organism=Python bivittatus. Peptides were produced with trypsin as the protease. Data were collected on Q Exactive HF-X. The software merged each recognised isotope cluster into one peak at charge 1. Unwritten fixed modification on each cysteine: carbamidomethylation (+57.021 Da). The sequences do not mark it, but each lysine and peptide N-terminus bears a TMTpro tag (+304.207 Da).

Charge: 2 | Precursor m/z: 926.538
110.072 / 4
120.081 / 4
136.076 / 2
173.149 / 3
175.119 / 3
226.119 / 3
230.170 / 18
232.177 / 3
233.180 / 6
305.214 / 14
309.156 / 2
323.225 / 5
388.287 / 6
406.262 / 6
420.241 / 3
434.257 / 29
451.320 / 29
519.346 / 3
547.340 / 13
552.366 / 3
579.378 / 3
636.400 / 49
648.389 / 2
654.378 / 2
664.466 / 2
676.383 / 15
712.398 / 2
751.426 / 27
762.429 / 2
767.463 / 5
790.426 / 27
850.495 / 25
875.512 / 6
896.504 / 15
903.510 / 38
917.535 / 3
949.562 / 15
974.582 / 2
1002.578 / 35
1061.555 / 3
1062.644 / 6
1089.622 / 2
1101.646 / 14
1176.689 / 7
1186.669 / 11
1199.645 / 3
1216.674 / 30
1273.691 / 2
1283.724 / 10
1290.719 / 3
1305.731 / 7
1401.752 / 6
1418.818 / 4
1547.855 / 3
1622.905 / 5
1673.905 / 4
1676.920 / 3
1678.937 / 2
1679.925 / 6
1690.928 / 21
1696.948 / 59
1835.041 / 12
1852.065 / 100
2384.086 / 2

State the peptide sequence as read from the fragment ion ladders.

The neutral mass is 1851.061 Da for the 2+ precursor at m/z 926.538.

y ions: C-terminus first, starting mass water plus a proton (19.018):
y1 451.320: +432.302 = K(+304.21)
y2 579.378: +128.058 = Q
y3 636.400: +57.022 = G
y4 751.426: +115.026 = D
y5 850.495: +99.069 = V
y6 949.562: +99.067 = V
y7 1062.644: +113.082 = L/I
y8 1176.689: +114.045 = N
y9 1305.731: +129.042 = E
y10 1418.818: +113.087 = L/I
MH+ - last y ion: 433.25 = E with the terminal +304.21

Start at 1.007 (a proton) and follow the b series from the N-terminus:
b1 434.257: +433.250 = E with the terminal +304.21
b2 547.340: +113.083 = L/I
b3 676.383: +129.043 = E
b4 790.426: +114.043 = N
b5 903.510: +113.084 = L/I
b6 1002.578: +99.068 = V
b7 1101.646: +99.068 = V
b8 1216.674: +115.028 = D
b9 1273.691: +57.017 = G
b10 1401.752: +128.061 = Q
How far from the last b ion to MH+ minus water? 432.31 = K(+304.21)

So the match is EIENLVVDGQK, and its mass works out to 1851.060 Da. Caveat: nothing in these steps tells L from I.

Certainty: confident
Identified fragments:
451.320 y1
579.378 y2
636.400 y3
751.426 y4
850.495 y5
949.562 y6
1062.644 y7
1176.689 y8
1305.731 y9
1418.818 y10
434.257 b1
547.340 b2
676.383 b3
790.426 b4
903.510 b5
1002.578 b6
1101.646 b7
1216.674 b8
1273.691 b9
1401.752 b10
1199.645 b8-NH3
406.262 a1
519.346 a2
648.389 a3
762.429 a4
875.512 a5
974.582 a6
917.535 parent-H2O 2+
1852.065 parent
305.214 whole tag